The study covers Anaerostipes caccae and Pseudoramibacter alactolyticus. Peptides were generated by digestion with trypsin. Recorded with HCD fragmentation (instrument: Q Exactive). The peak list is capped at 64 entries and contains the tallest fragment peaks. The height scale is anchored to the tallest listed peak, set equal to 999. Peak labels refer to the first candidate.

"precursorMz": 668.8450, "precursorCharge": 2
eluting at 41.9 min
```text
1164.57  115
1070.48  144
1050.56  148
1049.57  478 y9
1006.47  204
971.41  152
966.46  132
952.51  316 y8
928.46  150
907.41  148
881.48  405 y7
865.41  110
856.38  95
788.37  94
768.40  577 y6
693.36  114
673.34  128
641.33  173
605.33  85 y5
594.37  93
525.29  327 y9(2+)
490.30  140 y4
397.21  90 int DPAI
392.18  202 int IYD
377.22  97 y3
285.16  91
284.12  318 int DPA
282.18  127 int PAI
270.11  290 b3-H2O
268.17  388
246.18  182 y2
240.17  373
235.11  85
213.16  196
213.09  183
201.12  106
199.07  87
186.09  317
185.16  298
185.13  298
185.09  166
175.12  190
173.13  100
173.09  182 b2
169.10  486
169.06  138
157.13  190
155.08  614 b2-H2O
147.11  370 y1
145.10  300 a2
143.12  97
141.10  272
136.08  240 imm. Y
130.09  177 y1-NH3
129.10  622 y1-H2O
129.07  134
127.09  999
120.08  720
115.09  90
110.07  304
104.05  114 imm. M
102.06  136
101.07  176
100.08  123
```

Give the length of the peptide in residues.
12 residues.

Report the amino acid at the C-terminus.
Lysine, symbol K.

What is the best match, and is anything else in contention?
ATDPAIYDLMVK - 99%

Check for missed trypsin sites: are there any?
Count: 0.

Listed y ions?
y1, y2, y3, y4, y5, y6, y7, y8 and y9.

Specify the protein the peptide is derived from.
Serine hydroxymethyltransferase (glyA, E6MI30, Pseudoramibacter alactolyticus), residues 8 to 19.